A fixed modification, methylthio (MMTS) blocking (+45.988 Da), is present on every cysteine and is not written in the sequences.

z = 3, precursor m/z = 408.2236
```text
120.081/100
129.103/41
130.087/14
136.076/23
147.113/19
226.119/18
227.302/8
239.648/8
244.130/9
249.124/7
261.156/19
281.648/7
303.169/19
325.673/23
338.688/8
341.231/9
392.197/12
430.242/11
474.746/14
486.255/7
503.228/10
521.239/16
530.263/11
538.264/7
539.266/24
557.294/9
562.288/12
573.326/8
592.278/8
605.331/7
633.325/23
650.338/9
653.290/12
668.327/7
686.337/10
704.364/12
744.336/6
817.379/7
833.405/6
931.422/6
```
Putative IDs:
1. RAIHGDPLTN[Deamidated]K | very low, 35%
Peaks accounted for:
  129.103 y1-H2O
  130.087 y1-NH3
  147.113 y1
  239.648 b4 2+
  244.130 y2-H2O
  325.673 b6 2+
  341.231 b3
  530.263 b10-NH3 2+
  573.326 y5
  650.338 b6

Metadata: This one is from Arabidopsis thaliana. Experimental condition: strain: Col-0; material: seedlings, 7-day-old; extract: streptavidin pull-down of biotinylated proteins, on-bead trypsin digest. The digesting enzyme was trypsin. How were the spectra acquired? On Orbitrap Exploris 480, using HCD.